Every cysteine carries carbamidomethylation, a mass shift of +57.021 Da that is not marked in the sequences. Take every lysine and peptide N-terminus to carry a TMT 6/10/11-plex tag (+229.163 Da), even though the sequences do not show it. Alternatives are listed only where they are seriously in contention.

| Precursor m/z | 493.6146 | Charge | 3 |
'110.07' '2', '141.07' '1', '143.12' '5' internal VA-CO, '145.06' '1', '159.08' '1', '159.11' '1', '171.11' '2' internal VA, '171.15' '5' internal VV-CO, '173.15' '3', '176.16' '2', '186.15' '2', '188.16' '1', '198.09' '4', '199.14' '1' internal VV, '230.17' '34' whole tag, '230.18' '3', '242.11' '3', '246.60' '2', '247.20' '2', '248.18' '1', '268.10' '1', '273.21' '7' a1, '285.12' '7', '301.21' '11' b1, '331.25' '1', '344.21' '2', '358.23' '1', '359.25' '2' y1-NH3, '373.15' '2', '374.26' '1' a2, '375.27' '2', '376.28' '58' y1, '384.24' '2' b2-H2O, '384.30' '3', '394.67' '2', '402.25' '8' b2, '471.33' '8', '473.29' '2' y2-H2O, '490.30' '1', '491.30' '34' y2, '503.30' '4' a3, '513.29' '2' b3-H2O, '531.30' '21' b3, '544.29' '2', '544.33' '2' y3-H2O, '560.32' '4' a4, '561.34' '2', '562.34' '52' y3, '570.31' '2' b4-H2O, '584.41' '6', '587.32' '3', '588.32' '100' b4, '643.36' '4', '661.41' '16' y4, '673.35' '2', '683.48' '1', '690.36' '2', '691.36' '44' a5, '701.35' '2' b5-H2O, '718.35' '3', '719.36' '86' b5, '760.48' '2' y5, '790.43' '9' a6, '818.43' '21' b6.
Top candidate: ATEGMVVADK
Reliability: almost certain, 99%
Other contenders: -
Modifications: only the fixed ones | Calculated monoisotopic mass: 1477.8216 Da | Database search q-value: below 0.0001 | Protein: Proteasome subunit beta type-7 (PSMB7, Q99436) | Protein positions: 63-72 | Protein's organism: Homo sapiens | Stretches of unproven order: none

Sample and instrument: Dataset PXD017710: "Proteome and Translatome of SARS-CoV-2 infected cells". Sample from Homo sapiens. Sample details: run type: fraction series; material: cells; fraction: 3. Digested with trypsin. Fragment spectra were generated by HCD and measured on Q Exactive HF.